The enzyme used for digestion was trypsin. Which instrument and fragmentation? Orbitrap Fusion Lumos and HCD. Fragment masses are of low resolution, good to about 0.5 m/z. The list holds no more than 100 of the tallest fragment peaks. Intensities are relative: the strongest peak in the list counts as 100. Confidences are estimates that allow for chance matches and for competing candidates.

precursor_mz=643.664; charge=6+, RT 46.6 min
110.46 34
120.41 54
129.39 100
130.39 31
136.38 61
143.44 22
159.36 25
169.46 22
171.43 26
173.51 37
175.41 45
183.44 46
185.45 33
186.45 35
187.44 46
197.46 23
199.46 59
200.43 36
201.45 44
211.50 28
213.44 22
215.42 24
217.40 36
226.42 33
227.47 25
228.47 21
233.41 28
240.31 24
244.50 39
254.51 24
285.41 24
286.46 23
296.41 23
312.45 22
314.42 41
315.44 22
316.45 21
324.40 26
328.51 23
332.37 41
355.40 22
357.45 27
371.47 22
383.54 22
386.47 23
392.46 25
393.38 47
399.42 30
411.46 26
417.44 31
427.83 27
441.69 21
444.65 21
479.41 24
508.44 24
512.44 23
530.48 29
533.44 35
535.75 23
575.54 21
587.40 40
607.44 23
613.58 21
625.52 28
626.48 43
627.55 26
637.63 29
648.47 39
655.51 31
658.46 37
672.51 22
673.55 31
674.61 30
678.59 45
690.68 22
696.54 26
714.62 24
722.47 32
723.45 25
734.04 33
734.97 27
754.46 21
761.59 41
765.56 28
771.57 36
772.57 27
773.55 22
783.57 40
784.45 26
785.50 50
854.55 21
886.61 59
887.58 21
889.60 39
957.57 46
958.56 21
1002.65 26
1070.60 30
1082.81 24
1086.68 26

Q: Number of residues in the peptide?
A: Length: 35 residues.

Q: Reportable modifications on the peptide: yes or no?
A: No modifications to list.

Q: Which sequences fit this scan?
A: VPSHADFQAQQGLADKPLIDKEIGEVLATHDETQR (prob. 99%)

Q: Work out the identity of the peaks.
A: 886.61 = y7; 120.41 = immonium F; 785.50 = y6; 957.57 = y8; 175.41 = y1; 678.59 = y12 2+; 783.57 = b15 2+; 648.47 = y5; 533.44 = y4; 722.47 = y19 3+; 1070.60 = y9; 211.50 = b4 2+; 479.41 = y8 2+; 1082.81 = y19 2+; 607.44 = b6; 690.68 = b13 2+; 887.58 = y7 13C; 754.46 = b7; 958.56 = y8 13C

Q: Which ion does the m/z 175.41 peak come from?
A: m/z 175.41 is due to y1, that is, the last residue (R), charge 1+.